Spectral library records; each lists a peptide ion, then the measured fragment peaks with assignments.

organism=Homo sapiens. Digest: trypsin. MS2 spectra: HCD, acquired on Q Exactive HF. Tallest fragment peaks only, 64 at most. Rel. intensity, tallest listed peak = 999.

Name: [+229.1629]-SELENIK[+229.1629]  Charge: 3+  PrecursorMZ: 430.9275
```text
- [120.081:28]
- [136.076:24]
- [141.102:26]
- [155.118:35]
- [158.092:18]
- [166.086:23]
- [173.092:38]
- [173.150:34]
- [175.119:19]
- [176.160:27]
- [181.061:18]
- [183.113:47]
- [186.153:20]
- [188.160:24]
- [200.139:57]
- [201.087:30]
- [226.082:42]
- [229.167:19]
- [230.170:415] <intact tag>
- [230.176:31]
- [232.140:60]
- [248.181:40]
- [273.212:18]
- [289.207:51] <a1>
- [294.145:39]
- [299.192:26]
- [301.207:20]
- [317.202:204] <b1>
- [331.254:34]
- [334.228:26]
- [359.249:34] <y1-NH3>
- [375.272:35]
- [376.275:999] <y1>
- [386.260:17]
- [400.239:18]
- [402.255:24]
- [418.250:296] <a2>
- [428.234:50] <b2-H2O>
- [433.297:19]
- [434.199:18]
- [445.242:32]
- [446.245:968] <b2>
- [477.323:31]
- [489.360:158] <y2>
- [499.345:20]
- [513.324:43]
- [515.339:22]
- [531.334:154] <a3>
- [541.318:24] <b3-H2O>
- [543.334:42]
- [548.361:24]
- [559.329:339] <b3>
- [586.376:107] <y3-NH3>
- [603.403:104] <y3>
- [604.299:25]
- [616.316:17]
- [634.315:20]
- [660.376:89] <a4>
- [688.371:257] <b4>
- [697.408:53]
- [715.418:39] <y4-NH3>
- [757.391:18]
- [774.419:35] <a5>
- [802.414:106] <b5>
```
Probability: 99%